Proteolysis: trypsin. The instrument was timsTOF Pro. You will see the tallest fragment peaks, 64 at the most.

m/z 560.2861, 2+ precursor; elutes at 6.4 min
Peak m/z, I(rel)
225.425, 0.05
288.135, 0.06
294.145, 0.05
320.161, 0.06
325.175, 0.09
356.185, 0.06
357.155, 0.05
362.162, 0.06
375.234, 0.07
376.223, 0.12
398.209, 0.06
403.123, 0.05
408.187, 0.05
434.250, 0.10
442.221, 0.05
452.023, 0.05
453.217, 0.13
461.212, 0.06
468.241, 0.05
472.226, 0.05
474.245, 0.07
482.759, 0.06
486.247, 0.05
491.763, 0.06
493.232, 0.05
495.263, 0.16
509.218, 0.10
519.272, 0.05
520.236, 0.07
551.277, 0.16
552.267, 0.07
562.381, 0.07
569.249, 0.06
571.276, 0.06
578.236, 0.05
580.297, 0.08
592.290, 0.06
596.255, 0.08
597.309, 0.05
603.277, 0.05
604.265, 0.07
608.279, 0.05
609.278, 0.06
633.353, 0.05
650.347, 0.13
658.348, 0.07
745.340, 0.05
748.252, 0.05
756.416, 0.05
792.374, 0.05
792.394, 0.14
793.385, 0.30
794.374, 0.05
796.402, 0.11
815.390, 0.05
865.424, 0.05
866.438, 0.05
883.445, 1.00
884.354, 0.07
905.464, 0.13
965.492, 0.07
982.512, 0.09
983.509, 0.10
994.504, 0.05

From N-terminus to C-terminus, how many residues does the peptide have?
9 residues long.

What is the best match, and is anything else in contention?
1. HVSFHHSIR 95%

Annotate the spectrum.
y5^2+ (325.18), y3 (375.23), y7^2+ (442.22), b4-H2O (453.22), y8-H2O^2+ (482.76), y8^2+ (491.76), y4-NH3 (495.26), internal SFHH (509.22), precursor-H2O^2+ (551.28), a5 (580.30), b5 (608.28), b6 (745.34), y6 (796.40), y7-H2O (865.42), y7-NH3 (866.44), y7 (883.45), y8-NH3 (965.49), y8 (982.51), y8 isotope (983.51)

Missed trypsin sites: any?
No, none.

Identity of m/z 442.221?
At m/z 442.221 the ion is y7^2+, which denotes the last 7 residues (SFHHSIR), charge 2+.

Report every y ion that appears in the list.
y3, y5, y6, y7 and y8.

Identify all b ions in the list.
b5 and b6.